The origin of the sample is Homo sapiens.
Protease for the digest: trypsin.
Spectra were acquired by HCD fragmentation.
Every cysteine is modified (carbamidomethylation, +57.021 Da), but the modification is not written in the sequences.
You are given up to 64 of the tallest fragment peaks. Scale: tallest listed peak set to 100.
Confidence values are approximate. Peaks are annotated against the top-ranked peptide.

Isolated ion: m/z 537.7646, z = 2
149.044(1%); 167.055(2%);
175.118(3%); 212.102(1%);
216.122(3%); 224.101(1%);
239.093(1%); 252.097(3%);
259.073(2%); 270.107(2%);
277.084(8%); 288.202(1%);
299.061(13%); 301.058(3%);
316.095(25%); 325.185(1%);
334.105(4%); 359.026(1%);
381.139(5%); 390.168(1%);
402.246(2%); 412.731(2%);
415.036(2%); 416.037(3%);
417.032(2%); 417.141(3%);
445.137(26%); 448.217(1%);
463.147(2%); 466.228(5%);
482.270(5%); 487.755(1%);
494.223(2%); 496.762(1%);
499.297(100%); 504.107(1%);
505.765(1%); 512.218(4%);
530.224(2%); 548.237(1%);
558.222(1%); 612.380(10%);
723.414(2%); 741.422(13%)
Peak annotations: y4 (499.30), b4-H2O (445.14), b3-H2O (316.10), y6 (741.42), y5 (612.38), internal-M[+15.9949]E (277.08), y4-NH3 (482.27), b3 (334.11), y1 (175.12), y3 (402.25), b4 (463.15), y6-H2O (723.41), b3-CH4SO (270.11), internal-M[+15.9949]E-H2O (259.07), internal-IPN (325.19), b5-H2O (558.22), internal-M[+15.9949]EI (390.17), precursor-CH4SO++ (505.77), y2 (288.20), internal-PN (212.10)
Proposed peptides:
  EGM[+15.9949]EIPNLR [99%]
Mass error: -2.7 ppm | Share of listed intensity explained: 77% | Backbone bonds with an ion: 6 of 8 | From protein: Vacuolar protein sorting-associated protein 41 homolog (VPS41, P49754) | Organism: Homo sapiens